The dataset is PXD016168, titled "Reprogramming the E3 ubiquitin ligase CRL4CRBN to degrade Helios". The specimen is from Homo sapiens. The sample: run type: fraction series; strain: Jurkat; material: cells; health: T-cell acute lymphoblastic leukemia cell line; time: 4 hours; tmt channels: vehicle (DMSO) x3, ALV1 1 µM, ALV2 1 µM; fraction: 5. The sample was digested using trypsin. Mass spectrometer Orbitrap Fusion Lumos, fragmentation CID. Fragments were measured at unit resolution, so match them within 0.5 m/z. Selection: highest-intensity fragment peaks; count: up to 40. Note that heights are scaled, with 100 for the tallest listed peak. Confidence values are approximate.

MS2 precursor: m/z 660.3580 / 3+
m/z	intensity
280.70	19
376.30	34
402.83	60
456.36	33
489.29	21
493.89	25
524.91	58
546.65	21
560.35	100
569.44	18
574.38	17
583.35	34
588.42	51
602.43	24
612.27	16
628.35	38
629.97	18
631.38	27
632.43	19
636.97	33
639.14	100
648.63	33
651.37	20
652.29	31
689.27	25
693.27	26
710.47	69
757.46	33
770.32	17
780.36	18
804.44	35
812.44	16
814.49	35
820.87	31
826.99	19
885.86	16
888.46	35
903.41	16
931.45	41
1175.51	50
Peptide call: SESNRFPLPFPFPSK[TMT6plex] - confident, 99%
Modifications: a TMT 6/10/11-plex tag on K15
Theoretical neutral mass: 1978.0515 Da
Precursor error: +0.3 ppm
Explained intensity: 48%
From protein: Integrator complex subunit 14 (INTS14, Q96SY0)
Protein's organism: Homo sapiens
Measured neutral mass: 1978.052 Da
Assigned peaks:
280.70: y3++
376.30: y1
402.83: y5++
524.91: y7++
560.35: y3
574.38: b5
588.42: b10++
629.97: y9++
631.38: y14+++
636.97: b11++
693.27: a6
710.47: b12++
804.44: y5
931.45: b8
1175.51: b10